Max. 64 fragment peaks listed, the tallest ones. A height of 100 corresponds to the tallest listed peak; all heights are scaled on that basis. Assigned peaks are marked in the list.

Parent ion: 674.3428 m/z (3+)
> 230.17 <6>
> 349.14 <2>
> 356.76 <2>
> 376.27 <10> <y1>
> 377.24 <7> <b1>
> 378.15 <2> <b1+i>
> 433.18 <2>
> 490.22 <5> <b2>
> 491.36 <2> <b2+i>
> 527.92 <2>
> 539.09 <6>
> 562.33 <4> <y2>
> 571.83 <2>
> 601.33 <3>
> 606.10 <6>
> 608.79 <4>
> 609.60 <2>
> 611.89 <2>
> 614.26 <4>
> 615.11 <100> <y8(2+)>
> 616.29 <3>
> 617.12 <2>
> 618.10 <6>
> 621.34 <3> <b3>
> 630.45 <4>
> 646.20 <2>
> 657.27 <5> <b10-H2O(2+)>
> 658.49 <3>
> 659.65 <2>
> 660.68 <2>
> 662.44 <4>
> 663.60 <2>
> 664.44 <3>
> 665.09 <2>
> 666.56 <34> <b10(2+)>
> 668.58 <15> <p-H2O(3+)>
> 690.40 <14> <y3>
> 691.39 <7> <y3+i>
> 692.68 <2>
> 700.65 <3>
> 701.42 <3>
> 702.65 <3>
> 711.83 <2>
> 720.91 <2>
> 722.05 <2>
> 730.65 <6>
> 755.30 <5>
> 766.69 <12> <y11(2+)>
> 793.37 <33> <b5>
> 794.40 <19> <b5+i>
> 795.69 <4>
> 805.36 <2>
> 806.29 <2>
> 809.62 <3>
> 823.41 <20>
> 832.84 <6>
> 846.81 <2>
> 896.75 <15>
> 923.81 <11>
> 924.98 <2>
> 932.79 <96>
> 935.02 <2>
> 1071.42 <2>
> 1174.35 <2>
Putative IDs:
1. [+229.1629]-FIMGDSSVQDQWK[+229.1629], carrying a sodium ion in place of a proton (+21.982 Da) at an undetermined site | 0.90

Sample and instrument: Sample species: Homo sapiens. Protease: trypsin. How were the spectra acquired? On LTQ Orbitrap, using CID. Fragment m/z values are accurate only to about 0.5.